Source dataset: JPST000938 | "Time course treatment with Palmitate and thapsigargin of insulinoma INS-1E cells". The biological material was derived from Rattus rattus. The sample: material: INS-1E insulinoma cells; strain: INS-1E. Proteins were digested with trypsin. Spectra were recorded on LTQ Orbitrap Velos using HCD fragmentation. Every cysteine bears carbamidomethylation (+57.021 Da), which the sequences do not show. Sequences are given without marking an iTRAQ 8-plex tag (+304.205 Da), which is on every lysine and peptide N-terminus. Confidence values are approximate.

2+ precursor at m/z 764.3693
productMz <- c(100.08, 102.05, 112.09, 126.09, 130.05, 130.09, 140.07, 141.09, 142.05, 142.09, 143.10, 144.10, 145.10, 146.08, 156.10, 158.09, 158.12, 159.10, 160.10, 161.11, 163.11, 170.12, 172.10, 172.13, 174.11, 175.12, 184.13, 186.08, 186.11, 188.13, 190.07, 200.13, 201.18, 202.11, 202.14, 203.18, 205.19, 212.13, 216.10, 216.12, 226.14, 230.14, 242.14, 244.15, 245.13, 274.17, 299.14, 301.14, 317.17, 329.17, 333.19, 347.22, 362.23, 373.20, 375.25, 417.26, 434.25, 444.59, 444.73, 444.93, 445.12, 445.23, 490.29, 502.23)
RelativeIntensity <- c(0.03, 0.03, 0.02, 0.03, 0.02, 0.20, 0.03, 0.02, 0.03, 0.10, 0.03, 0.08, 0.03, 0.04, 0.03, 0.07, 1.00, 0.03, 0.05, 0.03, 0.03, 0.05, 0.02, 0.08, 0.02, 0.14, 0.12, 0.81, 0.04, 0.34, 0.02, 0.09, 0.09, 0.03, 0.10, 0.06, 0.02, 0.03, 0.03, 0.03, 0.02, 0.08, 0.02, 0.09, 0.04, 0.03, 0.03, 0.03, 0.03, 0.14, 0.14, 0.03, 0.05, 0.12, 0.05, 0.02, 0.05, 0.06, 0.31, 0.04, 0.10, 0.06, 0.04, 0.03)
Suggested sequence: GQSQM(+15.99)VEDASR
Posterior probability: 90%
Formula: C53[13C]7H102N19[15N]O24S | Calculated mass: 1526.7302 Da | Explained intensity: 9% | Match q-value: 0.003 | From protein: 1-aminocyclopropane-1-carboxylate synthase-like (Accs, F1LXH1) | Precursor neutral mass: 1526.724 Da | Stretches of unproven order: S3-D8, A9-S10
Peak labels: 102.05 is imm(E) | 112.09 is imm(R-NH3) | 158.09 is y1-NH3+ | 175.12 is y1+ | 245.13 is y2-NH3+ | 333.19 is y3+ | 362.23 is b1+ | 490.29 is b2+